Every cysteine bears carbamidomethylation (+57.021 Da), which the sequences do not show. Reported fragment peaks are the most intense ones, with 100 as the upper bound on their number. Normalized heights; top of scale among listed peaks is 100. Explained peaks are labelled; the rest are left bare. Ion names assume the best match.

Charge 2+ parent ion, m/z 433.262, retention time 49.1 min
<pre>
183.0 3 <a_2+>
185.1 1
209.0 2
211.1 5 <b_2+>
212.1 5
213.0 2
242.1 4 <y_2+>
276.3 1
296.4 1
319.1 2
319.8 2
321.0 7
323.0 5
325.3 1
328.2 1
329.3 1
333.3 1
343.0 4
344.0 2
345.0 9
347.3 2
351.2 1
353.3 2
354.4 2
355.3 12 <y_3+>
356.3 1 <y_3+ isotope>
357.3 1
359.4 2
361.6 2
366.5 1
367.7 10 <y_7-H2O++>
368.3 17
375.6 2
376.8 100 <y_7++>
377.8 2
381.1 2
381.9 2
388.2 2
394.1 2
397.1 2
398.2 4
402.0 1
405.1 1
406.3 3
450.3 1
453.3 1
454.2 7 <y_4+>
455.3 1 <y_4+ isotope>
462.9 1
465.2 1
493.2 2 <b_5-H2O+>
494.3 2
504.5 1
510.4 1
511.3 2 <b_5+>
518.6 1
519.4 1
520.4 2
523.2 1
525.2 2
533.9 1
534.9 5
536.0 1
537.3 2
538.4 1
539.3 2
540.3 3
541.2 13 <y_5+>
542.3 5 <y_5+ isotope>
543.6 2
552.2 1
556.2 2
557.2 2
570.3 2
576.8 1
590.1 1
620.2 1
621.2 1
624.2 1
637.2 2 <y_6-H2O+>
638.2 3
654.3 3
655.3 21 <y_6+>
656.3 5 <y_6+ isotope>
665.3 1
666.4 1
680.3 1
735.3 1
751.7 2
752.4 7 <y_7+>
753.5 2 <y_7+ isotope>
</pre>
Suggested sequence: LPNSVLGR[+10.0083]
Est. probability: 99%
Modifications: a heavy SILAC label on R8; Calculated monoisotopic mass: 864.5057 Da; Explained intensity: 56%; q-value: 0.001; Source protein: EH domain-containing protein 2 (EHD2, Q9NZN4); Location: 481-488; Stretches of unproven order: G7-R8

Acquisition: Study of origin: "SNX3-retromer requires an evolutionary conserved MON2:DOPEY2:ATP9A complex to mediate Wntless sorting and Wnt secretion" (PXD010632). Sample organism: Homo sapiens. Sample conditions: strain: RPE-1; material: cell lysate; extract: GFP nanotrap immunoprecipitation; silac channels: GFP (light), GFP-SNX3 (medium), GFP-SNX12 (heavy). Digestion was done with trypsin. Setup: LTQ Orbitrap Velos, CID. MS2 resolution: low (0.5 m/z tolerance).